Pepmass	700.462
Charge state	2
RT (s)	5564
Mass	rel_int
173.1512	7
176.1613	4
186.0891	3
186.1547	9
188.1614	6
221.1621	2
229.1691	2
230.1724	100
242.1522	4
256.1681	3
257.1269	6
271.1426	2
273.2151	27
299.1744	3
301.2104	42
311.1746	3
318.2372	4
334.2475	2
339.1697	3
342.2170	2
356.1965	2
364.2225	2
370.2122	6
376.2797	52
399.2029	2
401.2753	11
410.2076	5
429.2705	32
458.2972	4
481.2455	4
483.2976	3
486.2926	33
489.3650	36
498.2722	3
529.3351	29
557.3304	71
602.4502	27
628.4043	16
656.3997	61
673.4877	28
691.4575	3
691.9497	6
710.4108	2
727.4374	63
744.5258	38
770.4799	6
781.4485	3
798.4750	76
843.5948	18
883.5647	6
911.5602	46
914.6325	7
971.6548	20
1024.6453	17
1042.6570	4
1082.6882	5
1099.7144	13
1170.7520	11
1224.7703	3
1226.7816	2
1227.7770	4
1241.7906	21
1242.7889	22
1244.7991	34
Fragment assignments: y1 = 376.2797, y2 = 489.3650, y3 = 602.4502, y4 = 673.4877, y5 = 744.5258, y6 = 843.5948, y7 = 914.6325, y8 = 971.6548, y9 = 1099.7144, b1 = 301.2104, b2 = 429.2705, b3 = 486.2926, b4 = 557.3304, b5 = 656.3997, b6 = 727.4374, b7 = 798.4750, b8 = 911.5602, b9 = 1024.6453, y9-NH3 = 1082.6882, b6-NH3 = 710.4108, b7-NH3 = 781.4485, a1 = 273.2151, a2 = 401.2753, a3 = 458.2972, a4 = 529.3351, a5 = 628.4043, a7 = 770.4799, a8 = 883.5647, p-H2O^2 = 691.4575, p-NH3^2 = 691.9497, internal QG = 186.0891, internal AVA = 242.1522, internal AAL = 256.1681, internal QGA = 257.1269, internal GAVA = 299.1744, internal QGAV = 356.1965, cleaved tag = 230.1724
Peptide matches: {"(tmt)-AQGAVAALLK(tmt)": "99%"}
PTMs: a TMT 6/10/11-plex tag on the N-terminus and a TMT 6/10/11-plex tag on K10
Cleavages seen: 9 of 9
From protein: Formate--tetrahydrofolate ligase 2 (fhs2, Q24ZZ8)
Location: 242-251
Protein's organism: Desulfitobacterium hafniense
Observed mass: 1398.909 Da
Residues the ladder does not order: none

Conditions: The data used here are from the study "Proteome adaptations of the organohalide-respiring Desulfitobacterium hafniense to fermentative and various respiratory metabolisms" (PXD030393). Organism of origin: Desulfitobacterium hafniense DCB-2. Protease: trypsin. The spectra come from Orbitrap Fusion Lumos, and fragmentation was by HCD.